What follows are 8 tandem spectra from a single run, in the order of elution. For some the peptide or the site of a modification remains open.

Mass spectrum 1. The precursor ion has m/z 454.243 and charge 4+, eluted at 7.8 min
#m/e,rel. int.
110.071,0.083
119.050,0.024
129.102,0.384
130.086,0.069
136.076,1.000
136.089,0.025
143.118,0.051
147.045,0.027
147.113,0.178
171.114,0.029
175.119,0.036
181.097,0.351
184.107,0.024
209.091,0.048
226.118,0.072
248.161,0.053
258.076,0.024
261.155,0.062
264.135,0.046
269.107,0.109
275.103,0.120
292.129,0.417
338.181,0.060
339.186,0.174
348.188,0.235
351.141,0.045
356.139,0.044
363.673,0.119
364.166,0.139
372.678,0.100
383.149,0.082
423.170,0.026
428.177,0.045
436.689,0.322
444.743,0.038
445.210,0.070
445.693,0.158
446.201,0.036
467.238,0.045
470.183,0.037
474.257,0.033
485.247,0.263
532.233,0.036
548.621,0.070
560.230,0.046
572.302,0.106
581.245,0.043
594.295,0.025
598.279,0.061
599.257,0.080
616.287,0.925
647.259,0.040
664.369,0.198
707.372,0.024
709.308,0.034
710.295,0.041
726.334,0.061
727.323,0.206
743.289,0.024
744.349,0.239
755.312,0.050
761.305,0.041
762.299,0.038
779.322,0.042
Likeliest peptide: VAAEKKPEETKEPETK
Probability correct: 40%
Peak identities: 129.102 -> y1-18, 130.086 -> y1-17, 143.118 -> a2, 147.113 -> y1, 171.114 -> b2, 248.161 -> y2, 474.257 -> y4, 548.621 -> y14(3+), 572.302 -> y15(3+), 594.295 -> y10(2+)

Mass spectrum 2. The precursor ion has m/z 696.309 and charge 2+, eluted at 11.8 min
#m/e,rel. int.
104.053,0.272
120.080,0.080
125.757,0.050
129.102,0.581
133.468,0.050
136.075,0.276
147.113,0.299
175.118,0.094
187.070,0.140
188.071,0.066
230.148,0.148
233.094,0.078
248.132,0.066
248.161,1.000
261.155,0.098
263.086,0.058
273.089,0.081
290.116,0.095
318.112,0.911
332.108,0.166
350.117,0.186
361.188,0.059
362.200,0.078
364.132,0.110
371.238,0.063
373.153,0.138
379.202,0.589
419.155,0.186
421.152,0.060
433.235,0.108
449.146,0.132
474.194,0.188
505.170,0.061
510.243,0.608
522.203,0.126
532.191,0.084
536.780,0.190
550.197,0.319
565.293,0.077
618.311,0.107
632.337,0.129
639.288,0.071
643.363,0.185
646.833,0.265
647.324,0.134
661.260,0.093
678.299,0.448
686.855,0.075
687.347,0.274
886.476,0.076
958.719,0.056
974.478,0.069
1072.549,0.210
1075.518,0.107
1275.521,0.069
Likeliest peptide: unidentified

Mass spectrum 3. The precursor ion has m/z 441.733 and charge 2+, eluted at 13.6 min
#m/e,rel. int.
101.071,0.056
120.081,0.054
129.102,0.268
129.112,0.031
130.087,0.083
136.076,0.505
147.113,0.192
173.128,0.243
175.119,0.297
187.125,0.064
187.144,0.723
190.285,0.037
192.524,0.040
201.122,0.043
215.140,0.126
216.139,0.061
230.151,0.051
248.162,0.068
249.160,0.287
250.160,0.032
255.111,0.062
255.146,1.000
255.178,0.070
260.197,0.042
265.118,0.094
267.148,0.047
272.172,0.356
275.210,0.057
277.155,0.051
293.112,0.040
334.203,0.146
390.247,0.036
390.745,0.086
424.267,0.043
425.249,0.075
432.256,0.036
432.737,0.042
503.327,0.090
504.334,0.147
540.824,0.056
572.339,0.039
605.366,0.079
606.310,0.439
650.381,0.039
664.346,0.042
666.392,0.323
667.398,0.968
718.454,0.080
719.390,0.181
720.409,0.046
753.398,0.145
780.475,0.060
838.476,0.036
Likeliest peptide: YLGSDVTK
Probability correct: 70%
Peak identities: 129.102 -> y1-18, 130.087 -> y1-17, 136.076 -> Imm-Y, 147.113 -> y1, 230.151 -> y2-18, 248.162 -> y2, 249.160 -> a2, 277.155 -> b2, 606.310 -> y6, 719.390 -> y7

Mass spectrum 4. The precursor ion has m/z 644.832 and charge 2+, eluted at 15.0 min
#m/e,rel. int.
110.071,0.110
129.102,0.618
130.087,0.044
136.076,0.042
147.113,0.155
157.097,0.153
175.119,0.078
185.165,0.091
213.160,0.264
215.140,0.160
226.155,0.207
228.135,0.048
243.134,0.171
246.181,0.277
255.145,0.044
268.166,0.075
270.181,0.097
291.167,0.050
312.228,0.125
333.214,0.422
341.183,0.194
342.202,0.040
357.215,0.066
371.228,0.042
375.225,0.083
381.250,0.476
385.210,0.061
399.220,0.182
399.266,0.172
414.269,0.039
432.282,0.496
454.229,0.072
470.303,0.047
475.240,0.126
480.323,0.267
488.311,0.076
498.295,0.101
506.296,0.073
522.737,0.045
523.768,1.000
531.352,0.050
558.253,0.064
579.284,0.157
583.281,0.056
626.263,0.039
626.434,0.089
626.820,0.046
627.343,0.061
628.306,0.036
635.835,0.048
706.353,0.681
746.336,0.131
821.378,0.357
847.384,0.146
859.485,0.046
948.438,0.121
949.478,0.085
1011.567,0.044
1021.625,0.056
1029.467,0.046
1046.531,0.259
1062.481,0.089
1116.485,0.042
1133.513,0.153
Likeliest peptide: LEPKDPEAYAR
Probability correct: 90%
Molecular formula: C57H89N15O19
Theoretical neutral mass: 1287.6459 Da
Share of listed intensity explained: 34%
Protein: Zinc-dependent metalloprotease (Celly_1656, F0RAS4)
Peak identities: 136.076 -> Imm-Y, 175.119 -> y1, 215.140 -> a2, 243.134 -> b2, 341.183 -> int. PKD, 475.240 -> y8(2+), 523.768 -> y9(2+), 579.284 -> y10-18(2+), 706.353 -> y6, 821.378 -> y7, 949.478 -> y8, 1046.531 -> y9
Probably mixed in: GVANTTYEYSGK, 2+, precursor 645.30. Ions: 147.113 -> y1, 157.097 -> b2, 228.135 -> b3, 291.167 -> y3, 454.229 -> y4, 746.336 -> y6, 847.384 -> y7, 948.438 -> y8, 1062.481 -> y9, 1133.513 -> y10

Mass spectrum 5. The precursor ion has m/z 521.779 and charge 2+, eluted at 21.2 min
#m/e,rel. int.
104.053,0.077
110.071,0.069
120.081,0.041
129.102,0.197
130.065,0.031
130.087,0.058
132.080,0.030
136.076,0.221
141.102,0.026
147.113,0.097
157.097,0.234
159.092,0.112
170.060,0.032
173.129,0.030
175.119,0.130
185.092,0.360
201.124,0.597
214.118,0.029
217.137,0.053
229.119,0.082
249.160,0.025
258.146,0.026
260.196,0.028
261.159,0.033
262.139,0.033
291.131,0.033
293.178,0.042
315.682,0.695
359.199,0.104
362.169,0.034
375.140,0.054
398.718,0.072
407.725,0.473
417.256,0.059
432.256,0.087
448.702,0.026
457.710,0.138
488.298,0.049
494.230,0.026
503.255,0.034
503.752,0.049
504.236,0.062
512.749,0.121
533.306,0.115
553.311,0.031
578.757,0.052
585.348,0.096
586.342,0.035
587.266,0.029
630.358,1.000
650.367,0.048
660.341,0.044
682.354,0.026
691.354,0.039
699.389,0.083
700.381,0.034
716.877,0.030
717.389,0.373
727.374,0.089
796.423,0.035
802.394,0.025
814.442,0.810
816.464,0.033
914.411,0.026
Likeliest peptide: DIPSPTGSIR
Probability correct: 90%
Molecular formula: C44H75N13O16
Theoretical neutral mass: 1041.5455 Da
Share of listed intensity explained: 66%
Protein: Gliding motility-associated protein GldM (Celly_0757, F0RCB2)
Peak identities: 157.097 -> int. PS-28, 175.119 -> y1, 185.092 -> int. PS, 201.124 -> a2, 229.119 -> b2, 258.146 -> int. GSI, 315.682 -> y6(2+), 359.199 -> y7(2+), 398.718 -> y8-18(2+), 407.725 -> y8(2+), 432.256 -> y4, 533.306 -> y5, 630.358 -> y6, 717.389 -> y7, 814.442 -> y8
Probably mixed in: WTDYKNHIDLVNPANKR, 4+, precursor 521.77. Ions: 417.256 -> y3, 488.298 -> y4, 585.348 -> y5, 699.389 -> y6

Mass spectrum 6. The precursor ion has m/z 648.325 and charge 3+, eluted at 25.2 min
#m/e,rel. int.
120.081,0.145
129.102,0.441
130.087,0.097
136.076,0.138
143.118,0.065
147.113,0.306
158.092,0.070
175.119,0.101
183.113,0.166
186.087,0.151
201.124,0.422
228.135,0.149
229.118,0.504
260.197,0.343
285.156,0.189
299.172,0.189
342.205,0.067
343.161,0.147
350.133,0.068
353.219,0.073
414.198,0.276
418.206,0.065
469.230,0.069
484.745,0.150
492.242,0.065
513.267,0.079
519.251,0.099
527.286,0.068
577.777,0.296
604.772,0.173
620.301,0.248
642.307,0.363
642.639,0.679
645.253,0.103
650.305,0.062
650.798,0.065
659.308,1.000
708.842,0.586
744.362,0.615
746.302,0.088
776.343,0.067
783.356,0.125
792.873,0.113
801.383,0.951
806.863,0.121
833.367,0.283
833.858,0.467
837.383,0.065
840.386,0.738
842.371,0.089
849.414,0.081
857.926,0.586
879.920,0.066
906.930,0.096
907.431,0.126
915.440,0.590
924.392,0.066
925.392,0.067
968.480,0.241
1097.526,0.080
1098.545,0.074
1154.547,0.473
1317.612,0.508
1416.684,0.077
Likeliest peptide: not identified

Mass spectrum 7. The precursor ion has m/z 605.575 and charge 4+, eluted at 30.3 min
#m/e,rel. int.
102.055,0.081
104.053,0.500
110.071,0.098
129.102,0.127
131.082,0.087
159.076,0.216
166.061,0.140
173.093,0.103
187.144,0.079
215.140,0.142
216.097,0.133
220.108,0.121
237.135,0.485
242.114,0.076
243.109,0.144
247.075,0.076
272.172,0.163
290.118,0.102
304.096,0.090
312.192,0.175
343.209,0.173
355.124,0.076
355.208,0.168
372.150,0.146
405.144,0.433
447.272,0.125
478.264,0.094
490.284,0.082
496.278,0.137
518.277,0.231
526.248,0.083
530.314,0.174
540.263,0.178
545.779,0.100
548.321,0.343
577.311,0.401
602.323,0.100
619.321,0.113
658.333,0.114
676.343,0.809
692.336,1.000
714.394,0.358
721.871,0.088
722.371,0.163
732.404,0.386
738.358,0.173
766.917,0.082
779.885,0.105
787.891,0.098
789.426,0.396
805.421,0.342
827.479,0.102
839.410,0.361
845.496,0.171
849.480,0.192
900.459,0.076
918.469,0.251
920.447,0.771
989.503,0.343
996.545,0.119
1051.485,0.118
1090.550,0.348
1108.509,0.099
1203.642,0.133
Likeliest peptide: no peptide assigned

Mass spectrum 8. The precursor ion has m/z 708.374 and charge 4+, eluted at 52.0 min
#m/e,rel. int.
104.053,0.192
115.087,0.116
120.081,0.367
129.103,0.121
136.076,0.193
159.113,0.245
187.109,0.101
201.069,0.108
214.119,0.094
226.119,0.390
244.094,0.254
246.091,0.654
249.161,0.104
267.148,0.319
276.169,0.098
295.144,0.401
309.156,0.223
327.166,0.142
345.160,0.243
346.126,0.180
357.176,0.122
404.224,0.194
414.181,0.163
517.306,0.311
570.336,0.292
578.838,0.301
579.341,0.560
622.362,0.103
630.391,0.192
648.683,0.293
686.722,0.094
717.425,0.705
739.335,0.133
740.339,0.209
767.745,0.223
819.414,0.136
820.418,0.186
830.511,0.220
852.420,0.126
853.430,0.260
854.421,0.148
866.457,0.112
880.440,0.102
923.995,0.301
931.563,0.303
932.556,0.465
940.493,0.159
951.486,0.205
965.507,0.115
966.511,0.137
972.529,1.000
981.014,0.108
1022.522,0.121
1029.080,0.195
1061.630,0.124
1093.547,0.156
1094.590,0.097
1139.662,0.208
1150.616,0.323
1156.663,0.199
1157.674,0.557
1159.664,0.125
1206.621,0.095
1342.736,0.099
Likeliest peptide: not identified
A peptide near this m/z would explain some peaks: FFVSEEILPQTLSLLQTR, 3+, precursor 707.73. Ions: 276.169 -> y2, 295.144 -> b2, 404.224 -> y3, 517.306 -> y4, 630.391 -> y5, 717.425 -> y6, 739.335 -> b6, 830.511 -> y7, 852.420 -> b7, 931.563 -> y8, 1156.663 -> y10

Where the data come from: The study covers Cellulophaga lytica and Pseudosulfitobacter pseudonitzschiae. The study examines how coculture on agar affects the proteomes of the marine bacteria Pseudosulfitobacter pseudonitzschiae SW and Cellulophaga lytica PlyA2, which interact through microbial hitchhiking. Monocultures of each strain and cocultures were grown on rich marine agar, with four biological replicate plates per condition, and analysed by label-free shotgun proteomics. The peptides come from proteins digested with trypsin. Acquisition details: instrument Orbitrap Exploris 480, fragmentation HCD.